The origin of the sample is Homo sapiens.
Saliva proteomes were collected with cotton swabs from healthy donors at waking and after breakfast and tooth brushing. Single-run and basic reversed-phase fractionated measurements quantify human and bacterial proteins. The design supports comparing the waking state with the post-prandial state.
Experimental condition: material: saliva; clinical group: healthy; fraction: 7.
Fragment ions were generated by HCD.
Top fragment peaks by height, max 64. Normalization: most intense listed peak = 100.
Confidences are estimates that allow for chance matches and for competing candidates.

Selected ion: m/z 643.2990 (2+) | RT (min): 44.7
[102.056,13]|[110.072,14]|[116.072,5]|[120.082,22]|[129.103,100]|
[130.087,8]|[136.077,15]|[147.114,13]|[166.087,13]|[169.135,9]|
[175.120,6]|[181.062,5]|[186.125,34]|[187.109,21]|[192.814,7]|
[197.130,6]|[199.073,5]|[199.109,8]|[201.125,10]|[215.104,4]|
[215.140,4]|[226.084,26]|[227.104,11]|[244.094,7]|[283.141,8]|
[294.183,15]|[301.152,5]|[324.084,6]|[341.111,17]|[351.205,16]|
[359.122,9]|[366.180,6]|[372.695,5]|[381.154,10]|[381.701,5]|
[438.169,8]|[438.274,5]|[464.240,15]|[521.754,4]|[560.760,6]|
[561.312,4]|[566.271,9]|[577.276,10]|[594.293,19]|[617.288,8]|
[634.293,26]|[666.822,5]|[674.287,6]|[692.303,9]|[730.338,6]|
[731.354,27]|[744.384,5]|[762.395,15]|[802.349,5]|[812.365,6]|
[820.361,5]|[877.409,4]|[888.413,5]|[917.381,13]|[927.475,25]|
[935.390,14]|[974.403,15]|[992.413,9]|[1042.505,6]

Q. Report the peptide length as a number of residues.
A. 12 residues.

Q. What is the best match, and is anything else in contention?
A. {"ENDPVHGADGKF": "99%"}

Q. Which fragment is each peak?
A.
* 102.056 = a1
* 110.072 = immonium H
* 120.082 = immonium F
* 166.087 = y1
* 169.135 = int PV-CO
* 186.125 = int GK
* 197.130 = int PV
* 226.084 = b2-H2O
* 244.094 = b2
* 294.183 = y2
* 301.152 = int DGK
* 341.111 = b3-H2O
* 351.205 = y3
* 359.122 = b3
* 366.180 = y7++
* 381.154 = int HGAD
* 438.169 = b4-H2O
* 464.240 = y9++
* 521.754 = y10++
* 560.760 = b11++
* 577.276 = int PVHGAD
* 594.293 = y6
* 634.293 = parent-H2O++
* 674.287 = b6-H2O
* 692.303 = b6
* 731.354 = y7
* 802.349 = b8-H2O
* 820.361 = b8
* 917.381 = b9-H2O
* 927.475 = y9
* 935.390 = b9
* 974.403 = b10-H2O
* 992.413 = b10
* 1042.505 = y10

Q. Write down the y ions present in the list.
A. y1, y2, y3, y6, y7, y9 and y10.

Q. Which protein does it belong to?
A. Serine protease inhibitor Kazal-type 5 (SPINK5, Q9NQ38), residues 933 to 944.

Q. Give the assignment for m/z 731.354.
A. Identity of m/z 731.354: y7 - the last 7 residues (HGADGKF), charge 1+.

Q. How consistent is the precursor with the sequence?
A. With a calculated m/z of 643.2940, the error comes to +7.7 ppm.